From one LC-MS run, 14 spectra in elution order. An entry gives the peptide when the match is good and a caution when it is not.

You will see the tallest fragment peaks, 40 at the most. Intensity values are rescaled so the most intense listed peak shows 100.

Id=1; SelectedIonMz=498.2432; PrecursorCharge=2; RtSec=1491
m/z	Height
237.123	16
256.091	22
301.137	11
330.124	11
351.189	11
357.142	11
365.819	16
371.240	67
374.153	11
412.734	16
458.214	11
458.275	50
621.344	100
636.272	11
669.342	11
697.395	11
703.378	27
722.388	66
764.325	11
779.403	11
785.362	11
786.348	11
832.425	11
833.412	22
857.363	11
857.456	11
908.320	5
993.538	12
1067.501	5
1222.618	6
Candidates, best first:
1. GSETYSPVR	0.99
Theoretical neutral mass: 994.4720 Da
Source protein: Fibrinogen beta chain (LOC110531328, A0A8C7QGH4)
Annotation: 256.091 b3-H2O | 357.142 b4-H2O | 371.240 y3 | 458.275 y4 | 621.344 y5 | 722.388 y6 | 833.412 y7-H2O

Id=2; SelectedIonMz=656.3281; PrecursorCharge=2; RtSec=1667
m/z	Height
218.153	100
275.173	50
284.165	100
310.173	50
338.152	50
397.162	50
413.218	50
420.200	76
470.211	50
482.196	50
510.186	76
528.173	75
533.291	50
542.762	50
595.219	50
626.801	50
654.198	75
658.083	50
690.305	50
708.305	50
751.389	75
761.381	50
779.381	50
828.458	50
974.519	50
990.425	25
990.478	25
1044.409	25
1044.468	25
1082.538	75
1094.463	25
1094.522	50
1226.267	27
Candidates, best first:
1. EAHEQLAISDAK	0.90
Theoretical neutral mass: 1310.6466 Da
Annotation: 218.153 y2 | 338.152 b3 | 533.291 y5 | 761.381 b7-H2O | 779.381 b7 | 828.458 y8-NH3 | 974.519 y9 | 1094.522 b10

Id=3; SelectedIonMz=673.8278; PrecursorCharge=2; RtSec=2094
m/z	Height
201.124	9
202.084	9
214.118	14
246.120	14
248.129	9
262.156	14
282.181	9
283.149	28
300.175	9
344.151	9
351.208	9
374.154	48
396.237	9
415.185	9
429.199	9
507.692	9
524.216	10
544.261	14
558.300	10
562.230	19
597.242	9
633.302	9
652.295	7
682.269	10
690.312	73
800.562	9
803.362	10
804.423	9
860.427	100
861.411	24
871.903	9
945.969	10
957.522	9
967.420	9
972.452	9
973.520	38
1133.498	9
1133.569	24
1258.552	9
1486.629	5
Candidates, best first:
1. VNC(cam)IGIGAGGADSR	0.90
Theoretical neutral mass: 1345.6408 Da
Annotation: 214.118 b2 | 262.156 y2 | 374.154 b3 | 544.261 b5 | 633.302 y7 | 690.312 y8 | 860.427 y10 | 973.520 y11 | 1133.569 y12

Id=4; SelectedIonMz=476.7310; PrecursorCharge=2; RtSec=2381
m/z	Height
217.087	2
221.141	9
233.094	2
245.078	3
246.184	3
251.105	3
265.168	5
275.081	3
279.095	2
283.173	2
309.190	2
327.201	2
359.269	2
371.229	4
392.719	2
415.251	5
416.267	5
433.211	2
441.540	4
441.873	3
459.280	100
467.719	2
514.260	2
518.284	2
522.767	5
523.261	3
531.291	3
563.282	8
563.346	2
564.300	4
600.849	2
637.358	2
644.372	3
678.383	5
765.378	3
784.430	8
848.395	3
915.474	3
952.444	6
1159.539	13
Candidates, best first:
1. NC(cam)DGFLVK	0.90
Theoretical neutral mass: 951.4484 Da
Annotation: 246.184 y2 | 275.081 b2 | 359.269 y3 | 467.719 prec-H2O²⁺ | 563.346 y5 | 678.383 y6

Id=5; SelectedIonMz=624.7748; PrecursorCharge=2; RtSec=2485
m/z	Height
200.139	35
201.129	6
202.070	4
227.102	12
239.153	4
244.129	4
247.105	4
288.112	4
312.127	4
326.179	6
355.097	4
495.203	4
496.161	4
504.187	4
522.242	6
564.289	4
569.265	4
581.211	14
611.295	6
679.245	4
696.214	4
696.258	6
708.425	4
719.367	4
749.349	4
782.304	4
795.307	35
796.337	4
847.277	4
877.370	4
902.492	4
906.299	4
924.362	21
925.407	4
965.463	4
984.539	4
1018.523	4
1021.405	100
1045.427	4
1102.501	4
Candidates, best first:
1. NIPEVDMC(cam)DR	0.98
Theoretical neutral mass: 1247.5275 Da
Annotation: 200.139 a2 | 227.102 PE internal | 581.211 y4 | 696.258 y5 | 795.307 y6 | 924.362 y7 | 1021.405 y8

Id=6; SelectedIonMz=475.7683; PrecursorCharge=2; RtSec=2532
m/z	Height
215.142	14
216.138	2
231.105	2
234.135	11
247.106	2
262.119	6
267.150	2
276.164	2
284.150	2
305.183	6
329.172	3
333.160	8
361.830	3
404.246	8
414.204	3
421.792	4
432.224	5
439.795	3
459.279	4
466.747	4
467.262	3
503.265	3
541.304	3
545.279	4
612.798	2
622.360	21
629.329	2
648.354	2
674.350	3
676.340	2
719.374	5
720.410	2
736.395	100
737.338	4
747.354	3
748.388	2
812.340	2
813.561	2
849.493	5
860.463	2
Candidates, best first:
1. TLNFAVASK	0.99
Theoretical neutral mass: 949.5233 Da
Annotation: 215.142 b2 | 216.138 y2-H2O | 262.119 NF internal | 305.183 y3 | 333.160 NFA internal | 404.246 y4 | 432.224 NFAV internal | 467.262 prec-NH3²⁺ | 622.360 y6 | 629.329 b6-NH3 | 719.374 y7-NH3 | 736.395 y7 | 849.493 y8

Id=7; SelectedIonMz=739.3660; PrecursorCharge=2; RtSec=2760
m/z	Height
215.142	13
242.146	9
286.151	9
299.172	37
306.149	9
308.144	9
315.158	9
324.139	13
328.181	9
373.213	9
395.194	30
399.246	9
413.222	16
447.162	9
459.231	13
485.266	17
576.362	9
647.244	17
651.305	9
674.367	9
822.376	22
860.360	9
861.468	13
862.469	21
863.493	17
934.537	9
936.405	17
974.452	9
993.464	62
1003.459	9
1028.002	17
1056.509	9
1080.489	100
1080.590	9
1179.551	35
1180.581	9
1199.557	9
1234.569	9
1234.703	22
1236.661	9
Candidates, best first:
1. GLQVSGNGPC(cam)LGYR	0.60
2. another sequence or form	0.40
Annotation: 299.172 b3 | 485.266 b5 | 651.305 y5-NH3 | 993.464 y9 | 1080.489 y10 | 1179.551 y11

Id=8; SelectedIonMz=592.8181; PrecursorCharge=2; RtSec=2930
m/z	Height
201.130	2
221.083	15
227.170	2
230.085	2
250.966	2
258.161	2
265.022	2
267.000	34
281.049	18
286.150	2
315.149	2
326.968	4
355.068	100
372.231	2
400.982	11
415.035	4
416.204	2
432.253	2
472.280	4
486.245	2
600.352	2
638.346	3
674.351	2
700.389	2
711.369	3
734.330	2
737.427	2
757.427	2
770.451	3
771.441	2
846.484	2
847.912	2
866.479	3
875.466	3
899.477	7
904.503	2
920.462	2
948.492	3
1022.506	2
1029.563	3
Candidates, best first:
1. VWEAVQPDLK	0.90
Theoretical neutral mass: 1183.6237 Da
Annotation: 258.161 a2 | 286.150 b2 | 472.280 y4 | 770.451 y7 | 899.477 y8

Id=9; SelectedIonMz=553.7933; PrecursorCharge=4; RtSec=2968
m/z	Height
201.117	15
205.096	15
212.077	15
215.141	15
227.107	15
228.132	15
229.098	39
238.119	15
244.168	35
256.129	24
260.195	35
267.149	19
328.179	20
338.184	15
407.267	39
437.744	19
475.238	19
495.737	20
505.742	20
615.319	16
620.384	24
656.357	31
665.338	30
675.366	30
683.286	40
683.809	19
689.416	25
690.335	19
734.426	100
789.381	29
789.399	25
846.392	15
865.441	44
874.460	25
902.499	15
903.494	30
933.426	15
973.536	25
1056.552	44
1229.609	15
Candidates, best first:
1. VTVHTHNIATATTMNNVFIK	0.90
Theoretical neutral mass: 2211.1470 Da
Source protein: Uncharacterized protein (LOC118941428, A0A8C7T0B1)
Annotation: 260.195 y2 | 338.184 b6²⁺ | 407.267 y3 | 475.238 y8-NH3²⁺ | 615.319 b12-NH3²⁺ | 620.384 y5 | 665.338 b13-H2O²⁺ | 675.366 b6 | 734.426 y6 | 789.399 b7 | 902.499 b8 | 973.536 b9 | 1056.552 b10-H2O | 1229.609 b12-NH3

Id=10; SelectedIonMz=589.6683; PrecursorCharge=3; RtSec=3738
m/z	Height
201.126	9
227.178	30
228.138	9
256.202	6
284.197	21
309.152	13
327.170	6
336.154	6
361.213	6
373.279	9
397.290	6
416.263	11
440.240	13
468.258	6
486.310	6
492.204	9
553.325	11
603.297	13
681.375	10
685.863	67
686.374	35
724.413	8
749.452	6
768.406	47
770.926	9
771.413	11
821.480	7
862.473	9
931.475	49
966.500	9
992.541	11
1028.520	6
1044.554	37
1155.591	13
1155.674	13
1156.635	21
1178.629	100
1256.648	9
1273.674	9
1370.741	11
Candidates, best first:
1. ILGIPTQLYSQHLQR	0.99
Theoretical neutral mass: 1765.9839 Da
Annotation: 227.178 b2 | 256.202 a3 | 284.197 b3 | 416.263 y3 | 553.325 y4 | 681.375 y5 | 685.863 y11²⁺ | 724.413 b13-NH3²⁺ | 768.406 y6 | 770.926 y13²⁺ | 931.475 y7 | 1044.554 y8 | 1155.591 y9-NH3 | 1256.648 y10-NH3 | 1273.674 y10 | 1370.741 y11

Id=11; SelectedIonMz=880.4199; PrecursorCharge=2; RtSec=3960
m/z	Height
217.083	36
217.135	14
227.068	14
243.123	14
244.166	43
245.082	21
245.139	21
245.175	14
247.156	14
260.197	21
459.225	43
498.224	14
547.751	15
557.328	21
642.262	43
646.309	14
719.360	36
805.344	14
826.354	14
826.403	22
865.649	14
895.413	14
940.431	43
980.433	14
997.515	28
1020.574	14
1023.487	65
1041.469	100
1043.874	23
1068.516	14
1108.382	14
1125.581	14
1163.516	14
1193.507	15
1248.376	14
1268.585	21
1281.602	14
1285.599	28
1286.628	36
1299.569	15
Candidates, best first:
1. SMAASGHLANTPFVDEL	0.90
Theoretical neutral mass: 1758.8247 Da
Annotation: 459.225 PFVD internal | 642.262 b7 | 719.360 y6 | 826.403 b9 | 940.431 b10 | 1023.487 b11-H2O | 1041.469 b11 | 1268.585 b13-NH3 | 1285.599 b13

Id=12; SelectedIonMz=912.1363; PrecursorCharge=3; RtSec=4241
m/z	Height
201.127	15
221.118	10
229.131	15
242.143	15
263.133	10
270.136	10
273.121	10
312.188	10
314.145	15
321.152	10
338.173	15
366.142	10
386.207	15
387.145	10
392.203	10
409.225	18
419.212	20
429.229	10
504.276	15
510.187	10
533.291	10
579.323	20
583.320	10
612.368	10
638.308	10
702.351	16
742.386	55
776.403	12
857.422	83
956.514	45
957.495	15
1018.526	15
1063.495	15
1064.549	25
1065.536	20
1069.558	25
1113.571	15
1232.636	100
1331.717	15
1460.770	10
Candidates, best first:
1. ASNLLLSHNNPNQVYLVDYGLAYR	0.90
Theoretical neutral mass: 2733.3875 Da
Annotation: 273.121 b3 | 321.152 y2-NH3 | 386.207 b4 | 409.225 y3 | 579.323 y5 | 612.368 b6 | 702.351 b13²⁺ | 742.386 y6 | 857.422 y7 | 1064.549 b10 | 1069.558 y9 | 1232.636 y10 | 1331.717 y11

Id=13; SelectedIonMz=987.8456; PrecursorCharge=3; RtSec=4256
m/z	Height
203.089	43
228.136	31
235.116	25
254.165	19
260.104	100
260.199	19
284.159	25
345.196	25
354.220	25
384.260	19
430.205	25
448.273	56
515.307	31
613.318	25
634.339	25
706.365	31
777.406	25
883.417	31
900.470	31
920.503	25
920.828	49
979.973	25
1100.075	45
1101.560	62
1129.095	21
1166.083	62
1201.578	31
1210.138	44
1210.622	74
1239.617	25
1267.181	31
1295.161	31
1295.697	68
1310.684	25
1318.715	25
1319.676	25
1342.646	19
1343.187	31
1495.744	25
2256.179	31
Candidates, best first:
1. MAGLGLYGHYVRPHVGTYLDEAITSIK	0.90
Theoretical neutral mass: 2960.5218 Da
Annotation: 260.104 b3 | 260.199 y2 | 430.205 b5 | 448.273 y4 | 706.365 b7 | 900.470 y16²⁺ | 1100.075 y19²⁺ | 1210.138 y21²⁺ | 1295.161 y23²⁺ | 1310.684 y12 | 1342.646 b25-H2O²⁺ | 1343.187 b25-NH3²⁺ | 2256.179 y20

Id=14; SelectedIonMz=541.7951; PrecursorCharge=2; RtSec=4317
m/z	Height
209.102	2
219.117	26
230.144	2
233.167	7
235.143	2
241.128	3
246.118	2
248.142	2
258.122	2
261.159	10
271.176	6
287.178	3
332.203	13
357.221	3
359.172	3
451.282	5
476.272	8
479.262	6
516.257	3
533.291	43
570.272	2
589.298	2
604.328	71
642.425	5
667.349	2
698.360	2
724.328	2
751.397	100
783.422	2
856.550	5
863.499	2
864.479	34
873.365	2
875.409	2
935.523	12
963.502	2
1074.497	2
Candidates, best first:
1. FALFAGGMLR	0.99
Theoretical neutral mass: 1081.5743 Da
Annotation: 219.117 b2 | 271.176 y2-NH3 | 332.203 b3 | 476.272 y4 | 479.262 b4 | 516.257 y5-NH3 | 533.291 y5 | 604.328 y6 | 751.397 y7 | 864.479 y8 | 935.523 y9

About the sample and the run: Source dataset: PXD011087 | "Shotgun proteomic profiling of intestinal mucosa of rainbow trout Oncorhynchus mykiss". The sample was sourced from Oncorhynchus mykiss. Rainbow trout were bath-exposed to Yersinia ruckeri biotype 1 (CSF007-82) or biotype 2 (A7959-11), or mock-exposed to sterile broth, and the posterior intestinal mucosa was sampled to profile proteome changes. Pools of three fish form three biological replicates per group; these runs are the information-dependent acquisition runs at 3 days post exposure. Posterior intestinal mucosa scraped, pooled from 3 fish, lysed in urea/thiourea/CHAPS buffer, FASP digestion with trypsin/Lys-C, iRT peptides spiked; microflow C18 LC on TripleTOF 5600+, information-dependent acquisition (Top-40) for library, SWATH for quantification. Recorded for this sample: material: posterior intestinal mucosa; treatment: mock exposure (sterile tryptic soya broth); time: 3 days post exposure; extract: FASP tryptic digest. Digest: trypsin. Run on TripleTOF 5600.